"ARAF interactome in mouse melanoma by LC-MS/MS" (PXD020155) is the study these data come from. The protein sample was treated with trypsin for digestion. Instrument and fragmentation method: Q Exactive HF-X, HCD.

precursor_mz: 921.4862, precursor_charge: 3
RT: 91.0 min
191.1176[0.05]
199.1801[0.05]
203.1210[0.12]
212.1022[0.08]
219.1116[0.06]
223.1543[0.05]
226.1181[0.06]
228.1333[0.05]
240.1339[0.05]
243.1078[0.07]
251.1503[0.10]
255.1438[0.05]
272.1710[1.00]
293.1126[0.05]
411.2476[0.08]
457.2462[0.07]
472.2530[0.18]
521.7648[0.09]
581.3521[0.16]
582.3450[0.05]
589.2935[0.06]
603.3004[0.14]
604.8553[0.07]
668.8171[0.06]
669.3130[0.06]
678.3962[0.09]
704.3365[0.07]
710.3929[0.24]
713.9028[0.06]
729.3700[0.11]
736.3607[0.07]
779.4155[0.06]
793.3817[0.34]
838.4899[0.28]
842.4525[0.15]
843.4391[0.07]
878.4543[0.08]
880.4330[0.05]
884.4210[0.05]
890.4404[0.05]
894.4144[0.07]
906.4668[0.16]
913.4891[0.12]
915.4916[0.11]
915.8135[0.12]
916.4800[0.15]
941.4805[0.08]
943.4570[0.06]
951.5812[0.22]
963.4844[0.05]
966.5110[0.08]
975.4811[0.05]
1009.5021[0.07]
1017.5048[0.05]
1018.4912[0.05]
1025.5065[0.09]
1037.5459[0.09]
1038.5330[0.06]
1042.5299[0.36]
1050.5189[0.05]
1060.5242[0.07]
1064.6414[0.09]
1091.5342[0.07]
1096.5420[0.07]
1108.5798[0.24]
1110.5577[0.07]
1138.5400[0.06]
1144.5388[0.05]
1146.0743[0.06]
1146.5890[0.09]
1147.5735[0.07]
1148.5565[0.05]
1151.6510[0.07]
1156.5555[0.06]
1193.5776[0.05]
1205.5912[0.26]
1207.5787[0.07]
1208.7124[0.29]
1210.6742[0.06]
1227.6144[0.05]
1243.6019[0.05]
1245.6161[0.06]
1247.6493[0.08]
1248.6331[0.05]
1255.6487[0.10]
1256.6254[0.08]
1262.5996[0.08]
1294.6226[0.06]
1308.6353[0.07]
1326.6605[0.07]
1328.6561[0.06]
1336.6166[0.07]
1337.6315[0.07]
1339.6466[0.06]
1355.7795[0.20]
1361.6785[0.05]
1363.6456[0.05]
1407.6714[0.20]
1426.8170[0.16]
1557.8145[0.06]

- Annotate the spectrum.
  - 411.25: y3 +HVR
- 581.35: y5 +GI
- 710.39: y6 +E
- 838.49: y7 +K
- 951.58: y8 +L
- 1064.64: y9 +L
- 1208.71: y11 +GS
- 604.86: y11^2
- 1355.78: y12 +F
- 678.40: y12^2
- 1426.82: y13 +A
- 713.90: y13^2
- 472.25: b4
- 729.37: b6 +WA
- 842.45: b7 +L
- 913.49: b8 +A
- 457.25: b8^2
- 1042.53: b9 +E
- 521.76: b9^2
- 1205.59: b10 +Y
- 603.30: b10^2
- 1336.62: b11 +M
- 668.82: b11^2
- 1407.67: b12 +A
- 704.34: b12^2
- 1091.53: b19^2
- 916.48: y16-H2O^2
- 1025.51: b9-NH3
- 1308.64: a11
- 915.49: p-H2O^3
- 915.81: p-NH3^3
- 191.12: internal AF-CO
- 219.11: internal AF
- 223.15: internal IH-CO
- 251.15: internal IH
- 293.11: internal EY
- 669.31: b11^2+i
- 1337.63: b11+i

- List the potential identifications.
  RTVDWALAEYMAFGSLLKEGIHVR
ID confidence: 99%
Other candidates: none close

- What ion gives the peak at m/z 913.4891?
  m/z: 913.4891 | Ion: b8 | Description: the first 8 residues (RTVDWALA), charge 1+

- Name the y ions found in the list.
  y3, y5, y6, y7, y8, y9, y11, y12 and y13.

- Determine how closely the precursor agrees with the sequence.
  Calculated m/z 921.4864 implies an error of -0.2 ppm.

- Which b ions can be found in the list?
  b4, b6, b7, b8, b9, b10, b11, b12 and b19.